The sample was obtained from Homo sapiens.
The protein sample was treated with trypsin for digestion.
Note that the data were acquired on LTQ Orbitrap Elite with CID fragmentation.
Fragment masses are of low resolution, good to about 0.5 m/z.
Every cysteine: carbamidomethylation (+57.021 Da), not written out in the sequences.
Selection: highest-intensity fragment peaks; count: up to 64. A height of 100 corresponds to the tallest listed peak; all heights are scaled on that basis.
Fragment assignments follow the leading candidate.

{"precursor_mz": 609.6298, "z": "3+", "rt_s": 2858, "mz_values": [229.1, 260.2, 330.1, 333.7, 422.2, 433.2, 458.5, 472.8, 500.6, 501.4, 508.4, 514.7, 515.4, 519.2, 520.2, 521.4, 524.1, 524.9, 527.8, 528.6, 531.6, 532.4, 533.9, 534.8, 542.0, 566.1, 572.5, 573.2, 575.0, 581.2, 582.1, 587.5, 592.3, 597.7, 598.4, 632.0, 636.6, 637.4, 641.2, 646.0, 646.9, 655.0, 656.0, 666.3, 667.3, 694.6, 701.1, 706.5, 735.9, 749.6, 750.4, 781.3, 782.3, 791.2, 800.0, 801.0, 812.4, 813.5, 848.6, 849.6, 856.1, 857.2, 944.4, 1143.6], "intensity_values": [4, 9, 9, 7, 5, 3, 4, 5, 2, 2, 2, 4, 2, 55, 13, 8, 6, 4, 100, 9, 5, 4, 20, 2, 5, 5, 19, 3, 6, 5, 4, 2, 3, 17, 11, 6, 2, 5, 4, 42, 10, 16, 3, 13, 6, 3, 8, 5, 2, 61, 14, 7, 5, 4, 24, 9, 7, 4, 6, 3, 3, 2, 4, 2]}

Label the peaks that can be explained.
422.2 = y3 +SCR, 519.2 = y4 +P, 260.2 = y4++, 666.3 = y5 +F, 781.3 = y6 +D, 944.4 = y7 +Y, 472.8 = y7++, 587.5 = y9++ +TQ, 749.6 = y12++ +PVK, 800.0 = y13++ +T, 533.9 = y13+++, 229.1 = b2 +LD, 330.1 = b3 +T, 655.0 = b11++, 637.4 = b6-NH3, 646.0 = b11-H2O++, 527.8 = y8-H2O++ or y13-H2O+++, 520.2 = y4 iso1, 667.3 = y5 iso1

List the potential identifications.
LDTPVKTQYDFPSCR 99%